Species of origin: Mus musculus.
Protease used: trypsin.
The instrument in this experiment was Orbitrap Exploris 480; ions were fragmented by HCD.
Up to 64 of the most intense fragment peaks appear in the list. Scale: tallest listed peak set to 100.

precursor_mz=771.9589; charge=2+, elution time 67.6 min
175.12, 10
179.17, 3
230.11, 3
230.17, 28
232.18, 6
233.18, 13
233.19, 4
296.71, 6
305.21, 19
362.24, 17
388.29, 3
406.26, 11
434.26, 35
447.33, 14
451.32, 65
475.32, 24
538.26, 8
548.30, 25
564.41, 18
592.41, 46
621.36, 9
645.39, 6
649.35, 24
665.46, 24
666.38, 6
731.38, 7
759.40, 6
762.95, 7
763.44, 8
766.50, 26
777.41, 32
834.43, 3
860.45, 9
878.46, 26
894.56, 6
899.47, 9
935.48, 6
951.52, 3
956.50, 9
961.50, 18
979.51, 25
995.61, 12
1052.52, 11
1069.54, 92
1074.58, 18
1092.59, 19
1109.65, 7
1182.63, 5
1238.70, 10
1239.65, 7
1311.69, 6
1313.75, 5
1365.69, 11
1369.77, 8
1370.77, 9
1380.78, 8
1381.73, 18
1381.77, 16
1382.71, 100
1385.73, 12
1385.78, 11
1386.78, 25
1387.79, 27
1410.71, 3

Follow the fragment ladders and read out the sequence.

The precursor, m/z 771.9589 with charge state 2+, has neutral mass 1541.903 Da.

y ions: C-terminus first, starting mass water plus a proton (19.018):
y1 451.32: +432.30 = K(+304.21)
y2 564.41: +113.09 = L/I
y3 665.46: +101.05 = T
y4 766.50: +101.04 = T
y5 894.56: +128.06 = Q
y6 995.61: +101.05 = T
y7 1109.65: +114.04 = N
Subtract the last y ion from the whole peptide (MH+): 433.26 = E with the terminal +304.21

b series read N-terminus first; origin at a proton (1.007):
b1 434.26: +433.25 = E with the terminal +304.21
b2 548.30: +114.04 = N
b3 649.35: +101.05 = T
b4 777.41: +128.06 = Q
b5 878.46: +101.05 = T
b6 979.51: +101.05 = T
b7 1092.59: +113.08 = L/I
End of the b ladder to MH+ - H2O: 432.31 = K(+304.21)

Calculated mass 1541.891 Da; matched peptide (tmtpro)-ENTQTTIK(tmtpro). The ladders do not distinguish L from I.

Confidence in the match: 0.99
Fragment ions: y1+ 451.32; b1+ 434.26; b4+ 777.41; y4+ 766.50; b5+ 878.46; b6+ 979.51; b2+ 548.30; y3+ 665.46; b3+ 649.35; b7+ 1092.59; intact tag 305.21; b6-H2O+ 961.50; y2+ 564.41; b7-H2O+ 1074.58; y6+ 995.61; a1+ 406.26; a3+ 621.36; b5-H2O+ 860.45; parent-NH3++ 763.44; y7+ 1109.65; parent-H2O++ 762.95; y5+ 894.56; b4-H2O+ 759.40; a6+ 951.52; TQ internal 230.11